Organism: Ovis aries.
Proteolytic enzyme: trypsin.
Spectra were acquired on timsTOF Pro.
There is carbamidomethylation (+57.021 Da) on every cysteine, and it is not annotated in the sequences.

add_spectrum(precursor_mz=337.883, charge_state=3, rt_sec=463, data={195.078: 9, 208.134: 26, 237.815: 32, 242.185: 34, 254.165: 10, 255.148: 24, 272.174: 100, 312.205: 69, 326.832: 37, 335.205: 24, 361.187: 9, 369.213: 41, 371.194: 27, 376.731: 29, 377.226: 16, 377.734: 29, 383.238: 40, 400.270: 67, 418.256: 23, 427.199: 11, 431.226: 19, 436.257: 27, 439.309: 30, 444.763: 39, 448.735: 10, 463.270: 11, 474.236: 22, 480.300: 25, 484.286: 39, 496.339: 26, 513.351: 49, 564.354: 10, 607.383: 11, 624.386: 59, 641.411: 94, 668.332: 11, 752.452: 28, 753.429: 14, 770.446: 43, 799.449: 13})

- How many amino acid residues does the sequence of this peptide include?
  Length: 8 residues.

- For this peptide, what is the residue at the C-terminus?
  That is arginine (R).

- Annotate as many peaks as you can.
  272.174 = y(2) +PR | 400.270 = y(3) +K | 513.351 = y(4) +L | 641.411 = y(5) +Q | 770.446 = y(6) +E | 242.185 = b(2) +KL | 255.148 = y(2)-NH3 | 383.238 = y(3)-NH3 | 624.386 = y(5)-NH3 | 752.452 = y(6)-H2O | 753.429 = y(6)-NH3 | 376.731 = y(6)-H2O++ | 371.194 = int LEQ

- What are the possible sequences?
  KLEQLKPR (confident)

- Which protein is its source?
  Talin 1 (TLN1, A0AC11B6Y6), residues 2339 to 2346 (other genes whose proteins hold it: 3).

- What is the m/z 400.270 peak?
  m/z 400.270 is identified as y(3), representing the last 3 residues (KPR), charge 1+.

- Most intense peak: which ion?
  m/z 272.174 is identified as y(2), representing the last 2 residues (PR), charge 1+.

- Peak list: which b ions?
  b2.